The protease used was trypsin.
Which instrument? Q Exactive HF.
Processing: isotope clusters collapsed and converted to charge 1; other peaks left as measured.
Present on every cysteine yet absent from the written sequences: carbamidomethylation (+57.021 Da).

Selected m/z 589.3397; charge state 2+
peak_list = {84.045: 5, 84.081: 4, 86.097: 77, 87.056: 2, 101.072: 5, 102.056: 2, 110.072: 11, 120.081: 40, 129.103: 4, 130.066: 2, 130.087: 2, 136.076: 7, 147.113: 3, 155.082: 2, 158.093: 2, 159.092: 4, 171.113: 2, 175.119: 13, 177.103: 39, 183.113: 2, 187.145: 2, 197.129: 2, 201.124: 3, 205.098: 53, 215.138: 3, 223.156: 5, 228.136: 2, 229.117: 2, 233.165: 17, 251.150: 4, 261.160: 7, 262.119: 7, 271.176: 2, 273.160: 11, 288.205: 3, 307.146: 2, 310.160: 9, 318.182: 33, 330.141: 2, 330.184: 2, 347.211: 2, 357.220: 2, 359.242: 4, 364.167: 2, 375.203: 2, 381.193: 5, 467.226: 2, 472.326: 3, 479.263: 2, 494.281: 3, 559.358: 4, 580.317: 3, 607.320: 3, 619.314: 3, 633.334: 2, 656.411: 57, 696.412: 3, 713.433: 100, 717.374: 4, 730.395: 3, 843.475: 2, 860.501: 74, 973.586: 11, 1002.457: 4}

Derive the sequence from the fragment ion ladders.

The precursor ion (m/z 589.3397, charge 2+) has a neutral mass of 1176.665 Da.

y series, read from the C-terminus, beginning at water plus a proton (19.018):
y1 175.119: +156.101 = R
y2 288.205: +113.086 = L/I
y3 359.242: +71.037 = A
y4 472.326: +113.084 = L/I
y5 559.358: +87.032 = S
y6 656.411: +97.053 = P
y7 713.433: +57.022 = G
y8 860.501: +147.068 = F
y9 973.586: +113.085 = L/I
The last y ion falls 204.09 short of MH+, which corresponds to a gap that fits F + G (order open)

The b ions, taken from the N-terminus, build up from a proton (1.007):
b2 205.098: +204.091 = a gap that fits F + G (order open)
b3 318.182: +113.084 = L/I

Partial sequence: [gap 204.091]LFGPSLALR. Each L may be isoleucine.

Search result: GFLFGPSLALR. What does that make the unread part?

GF weighs 204.090, for the gap of 204.091.
Peptide mass: 1176.666 Da (calculated).

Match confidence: 0.99
Ion assignments: L/I immonium = 86.097, F immonium = 120.081, internal GP = 155.082, y1-NH3 = 158.093, y1 = 175.119, a2 = 177.103, internal SL-H2O = 183.113, internal SL = 201.124, b2 = 205.098, internal FL-CO = 233.165, internal FL = 261.160, y2-NH3 = 271.176, y2 = 288.205, b3 = 318.182, y7(2+) = 357.220, y3 = 359.242, y4 = 472.326, y5 = 559.358, y6 = 656.411, y7-NH3 = 696.412, y7 = 713.433, y8-NH3 = 843.475, y8 = 860.501, y9 = 973.586